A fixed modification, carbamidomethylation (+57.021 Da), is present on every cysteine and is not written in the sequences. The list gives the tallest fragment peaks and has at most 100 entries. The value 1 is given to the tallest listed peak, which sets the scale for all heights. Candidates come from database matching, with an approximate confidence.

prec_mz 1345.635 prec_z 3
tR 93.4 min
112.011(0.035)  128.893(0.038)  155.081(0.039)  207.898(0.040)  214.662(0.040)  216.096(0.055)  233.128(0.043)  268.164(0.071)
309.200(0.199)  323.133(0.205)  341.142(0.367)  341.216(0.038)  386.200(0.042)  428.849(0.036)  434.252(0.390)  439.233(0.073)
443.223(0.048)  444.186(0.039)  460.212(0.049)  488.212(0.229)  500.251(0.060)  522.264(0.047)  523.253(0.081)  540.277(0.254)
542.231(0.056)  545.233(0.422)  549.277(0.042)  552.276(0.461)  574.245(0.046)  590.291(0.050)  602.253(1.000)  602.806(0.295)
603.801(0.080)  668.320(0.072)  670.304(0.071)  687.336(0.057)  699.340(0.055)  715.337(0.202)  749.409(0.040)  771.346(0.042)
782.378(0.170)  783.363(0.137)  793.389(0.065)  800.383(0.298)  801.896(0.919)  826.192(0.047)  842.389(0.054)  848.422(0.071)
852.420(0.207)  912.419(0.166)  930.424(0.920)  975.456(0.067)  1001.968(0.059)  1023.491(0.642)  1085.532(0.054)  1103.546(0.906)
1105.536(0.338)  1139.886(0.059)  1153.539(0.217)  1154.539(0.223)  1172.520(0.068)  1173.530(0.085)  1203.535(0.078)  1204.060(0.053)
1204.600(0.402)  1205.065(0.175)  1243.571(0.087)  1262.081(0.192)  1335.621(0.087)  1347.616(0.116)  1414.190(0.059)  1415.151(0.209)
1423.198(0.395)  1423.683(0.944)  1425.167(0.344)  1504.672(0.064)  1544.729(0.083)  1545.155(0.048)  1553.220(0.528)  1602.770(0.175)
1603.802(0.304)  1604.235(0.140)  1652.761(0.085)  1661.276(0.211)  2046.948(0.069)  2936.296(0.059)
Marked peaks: int PG 155.081; int NT 216.096; int PGL 268.164; b3-H2O 323.133; b3 341.142; int GLNT 386.200; y3 434.252; int PGGMT 444.186; a4 460.212; b4 488.212; int PGLMT 500.251; int PGGLNT 540.277; b5 545.233; y4 549.277; y10^2 552.276; b6 602.253; y11^2 602.806; y12^2 668.320; b7 715.337; y15-NH3^2 793.389; y15^2 801.896; y7 848.422; y16^2 852.420; b9-H2O 912.419; b9 930.424; y20^2 1023.491; y10-H2O 1085.532; y10 1103.546; y22^2 1153.539; b11-H2O 1172.520; b11-NH3 1173.530; y23^2 1204.060; y11 1204.600; y12 1335.621; y28-H2O^2 1414.190; y28^2 1423.198; y30-NH3^2 1544.729; y30^2 1553.220; y15 1602.770
Putative peptide: [-17.0265]-QTQFGGLNTPYPGGLNTPYPGGMTPGLMTPGTGELDMRK
Certainty: highly likely
Could also be: none in contention
Calculated monoisotopic mass: 4033.9012 Da | Explained intensity: 64% | Bonds covered: 18 of 38 | Source protein: Pre-mRNA-processing factor 6 (PRPF6, O94906) | Protein positions: 204-242 | Residues the ladder does not order: Q1-Q3, N8-T9, P10-Y11, P12-N16, P18-Y19, P20-M23, P25-L27, P30-T32, G33-L35, M37-K39

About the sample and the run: organism=Homo sapiens. Sample details: extract: whole proteome; method: triplex SILAC (light/medium/heavy), basic reversed-phase fractionation, Q Exactive; silac mix: light lenalidomide 1 uM, medium lenalidomide 10 uM, heavy DMSO; fraction: 21. The peptides result from digestion with trypsin. Frag. method: HCD.